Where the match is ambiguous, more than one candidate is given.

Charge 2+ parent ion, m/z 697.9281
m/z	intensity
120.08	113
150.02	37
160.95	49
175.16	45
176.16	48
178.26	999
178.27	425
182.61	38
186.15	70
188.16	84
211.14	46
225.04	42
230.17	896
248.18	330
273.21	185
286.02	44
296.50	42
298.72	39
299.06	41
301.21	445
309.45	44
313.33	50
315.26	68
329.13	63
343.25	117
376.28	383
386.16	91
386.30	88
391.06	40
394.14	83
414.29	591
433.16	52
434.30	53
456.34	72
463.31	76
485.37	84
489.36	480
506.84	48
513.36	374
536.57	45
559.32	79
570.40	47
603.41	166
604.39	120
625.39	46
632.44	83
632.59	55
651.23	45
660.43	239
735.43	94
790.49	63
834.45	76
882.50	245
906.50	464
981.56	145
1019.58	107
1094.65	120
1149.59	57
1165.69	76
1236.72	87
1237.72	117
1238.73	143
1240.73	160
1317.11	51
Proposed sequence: (tmt)-AIVFMDLK(tmt), 0.70; else (tmt)-ALVFMDIK(tmt), 0.25
The I/L forms fit the peaks equally well.
Assigned peaks, assuming the first:
120.08	113	imm(F)
150.02	37	n/a
160.95	49	n/a
175.16	45	n/a
176.16	48	n/a
178.26	999	n/a
178.27	425	n/a
182.61	38	n/a
186.15	70	n/a
188.16	84	n/a
211.14	46	n/a
225.04	42	n/a
230.17	896	whole tag
248.18	330	n/a
273.21	185	a1
286.02	44	n/a
296.50	42	n/a
298.72	39	n/a
299.06	41	n/a
301.21	445	b1
309.45	44	n/a
313.33	50	n/a
315.26	68	n/a
329.13	63	n/a
343.25	117	n/a
376.28	383	y1
386.16	91	n/a
386.30	88	a2
391.06	40	n/a
394.14	83	internal FMD
414.29	591	b2
433.16	52	n/a
434.30	53	n/a
456.34	72	n/a
463.31	76	n/a
485.37	84	a3
489.36	480	y2
506.84	48	n/a
513.36	374	b3
536.57	45	n/a
559.32	79	n/a
570.40	47	n/a
603.41	166	n/a
604.39	120	y3
625.39	46	n/a
632.44	83	a4
632.59	55	n/a
651.23	45	n/a
660.43	239	b4
735.43	94	y4
790.49	63	n/a
834.45	76	n/a
882.50	245	y5
906.50	464	b6
981.56	145	y6
1019.58	107	b7
1094.65	120	y7
1149.59	57	n/a
1165.69	76	n/a
1236.72	87	n/a
1237.72	117	n/a
1238.73	143	n/a
1240.73	160	n/a
1317.11	51	n/a

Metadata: Species sampled: Cricetulus griseus. RIPA lysis, DTT/iodoacetamide, SP3 cleanup, on-bead trypsin digestion, TMT10plex labelling, pooling, basic reversed-phase fractionation into 24 fractions; nanoLC C18 90 min gradient, Orbitrap Fusion Lumos, data-dependent top-15 HCD MS2. The sample: tmt channels: CHO-K1-IgG cells, CHL-YN-IgG cells, lung tissue (triplicates); fraction: 23. The enzyme used for digestion was trypsin. How were the spectra acquired? On Orbitrap Fusion Lumos, using HCD.